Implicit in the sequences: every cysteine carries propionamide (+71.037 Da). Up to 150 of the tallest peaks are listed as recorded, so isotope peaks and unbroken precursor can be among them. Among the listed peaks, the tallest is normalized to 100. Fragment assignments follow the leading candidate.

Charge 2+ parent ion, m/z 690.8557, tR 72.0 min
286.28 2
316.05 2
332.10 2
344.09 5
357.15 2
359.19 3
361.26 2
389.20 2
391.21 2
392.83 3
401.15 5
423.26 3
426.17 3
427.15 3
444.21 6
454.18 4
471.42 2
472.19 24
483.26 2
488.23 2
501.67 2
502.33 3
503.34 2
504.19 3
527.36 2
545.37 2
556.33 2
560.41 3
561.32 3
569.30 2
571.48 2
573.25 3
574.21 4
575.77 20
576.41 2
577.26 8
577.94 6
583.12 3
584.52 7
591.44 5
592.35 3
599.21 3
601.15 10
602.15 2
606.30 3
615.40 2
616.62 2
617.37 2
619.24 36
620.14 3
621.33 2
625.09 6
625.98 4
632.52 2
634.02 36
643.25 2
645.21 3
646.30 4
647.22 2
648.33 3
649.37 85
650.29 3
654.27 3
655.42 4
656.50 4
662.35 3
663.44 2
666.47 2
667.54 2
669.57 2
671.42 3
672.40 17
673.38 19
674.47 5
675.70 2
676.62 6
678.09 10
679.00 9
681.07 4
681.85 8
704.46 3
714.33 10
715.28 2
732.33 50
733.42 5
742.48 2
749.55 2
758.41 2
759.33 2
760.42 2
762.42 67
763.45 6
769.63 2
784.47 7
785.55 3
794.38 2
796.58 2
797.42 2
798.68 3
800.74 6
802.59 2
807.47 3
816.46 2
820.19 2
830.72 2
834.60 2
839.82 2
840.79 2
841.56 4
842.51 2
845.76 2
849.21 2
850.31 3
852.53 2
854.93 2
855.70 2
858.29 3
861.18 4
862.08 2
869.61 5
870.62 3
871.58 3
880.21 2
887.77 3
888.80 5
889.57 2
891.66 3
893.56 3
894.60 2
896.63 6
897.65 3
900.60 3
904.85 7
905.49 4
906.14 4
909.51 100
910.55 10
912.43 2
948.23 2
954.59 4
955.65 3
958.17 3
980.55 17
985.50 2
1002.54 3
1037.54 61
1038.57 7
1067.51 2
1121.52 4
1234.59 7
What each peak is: 423.26 -> y3 +YLK | 649.37 -> y5 +PE | 762.42 -> y6 +L | 909.51 -> y7 +F | 980.55 -> y8 +A | 1037.54 -> y9 +G | 575.77 -> y10²⁺ +I | 344.09 -> b3 +DDI | 401.15 -> b4 +G | 472.19 -> b5 +A | 619.24 -> b6 +F | 732.33 -> b7 +L | 1121.52 -> b10 +PEY | 1234.59 -> b11 +L | 454.18 -> b5-H2O | 601.15 -> b6-H2O | 714.33 -> b7-H2O | 444.21 -> a5 | 681.85 -> parent-H2O²⁺ | 602.15 -> b6-H2O 13C | 620.14 -> b6 13C | 650.29 -> y5 13C | 715.28 -> b7-H2O 13C | 733.42 -> b7 13C | 763.45 -> y6 13C | 910.55 -> y7 13C | 1038.57 -> y9 13C
Candidate peptides:
1) DDIGAFLPEYLK (high, 99%)
Monoisotopic mass: 1379.6973 Da; Precursor mass error: -0.3 ppm; Precursor neutral mass: 1379.697 Da

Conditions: Sample conditions: run type: fraction series; organism: Methanosaeta and Candidatus Velamenicoccus archaeovorus (enrichment culture); material: cells; medium: methanogenic medium with limonene as carbon source; extract: 10 000 S pellet (10kS cells); fraction: gel slice 04. Proteins were cut into peptides with trypsin. Mass spectrometer LTQ Orbitrap Velos, fragmentation CID. Low-resolution MS/MS; allow 0.5 m/z on fragment masses.